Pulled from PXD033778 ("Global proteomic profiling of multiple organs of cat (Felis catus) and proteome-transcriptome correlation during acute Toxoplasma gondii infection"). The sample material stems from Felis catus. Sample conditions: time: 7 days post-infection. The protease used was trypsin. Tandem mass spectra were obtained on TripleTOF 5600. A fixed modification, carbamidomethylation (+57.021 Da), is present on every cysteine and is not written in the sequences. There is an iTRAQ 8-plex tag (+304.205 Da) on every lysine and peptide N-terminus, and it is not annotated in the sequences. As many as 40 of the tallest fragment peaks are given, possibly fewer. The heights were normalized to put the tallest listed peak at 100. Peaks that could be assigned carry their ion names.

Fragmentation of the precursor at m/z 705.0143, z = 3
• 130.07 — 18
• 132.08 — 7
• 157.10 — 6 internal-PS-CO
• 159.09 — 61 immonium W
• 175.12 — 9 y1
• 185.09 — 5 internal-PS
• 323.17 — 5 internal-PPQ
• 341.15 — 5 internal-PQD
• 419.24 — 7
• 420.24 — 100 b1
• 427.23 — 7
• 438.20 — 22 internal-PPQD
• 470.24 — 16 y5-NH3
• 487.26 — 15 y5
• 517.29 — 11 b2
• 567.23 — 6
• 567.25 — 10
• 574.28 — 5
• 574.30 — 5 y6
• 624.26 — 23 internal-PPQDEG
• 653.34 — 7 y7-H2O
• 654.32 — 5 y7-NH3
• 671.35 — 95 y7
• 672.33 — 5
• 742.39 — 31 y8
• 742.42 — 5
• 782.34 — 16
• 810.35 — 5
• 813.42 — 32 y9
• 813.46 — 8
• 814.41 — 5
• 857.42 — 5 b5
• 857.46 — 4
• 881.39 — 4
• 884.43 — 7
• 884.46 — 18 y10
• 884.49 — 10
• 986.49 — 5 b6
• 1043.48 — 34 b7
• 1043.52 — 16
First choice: DPPQDEGWAAAPSPGSAR
How sure: 99%
Mods: only the fixed ones | Chemical formula: C84[13C]7H137N26[15N]O31 | Backbone bonds with an ion: 12 of 17 | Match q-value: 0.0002 | Source protein: CRIB domain-containing protein (CDC42EP4, A0ABI8AHZ6) | Protein's organism: Felis catus | Residues the ladder does not order: P3-D5, P14-A17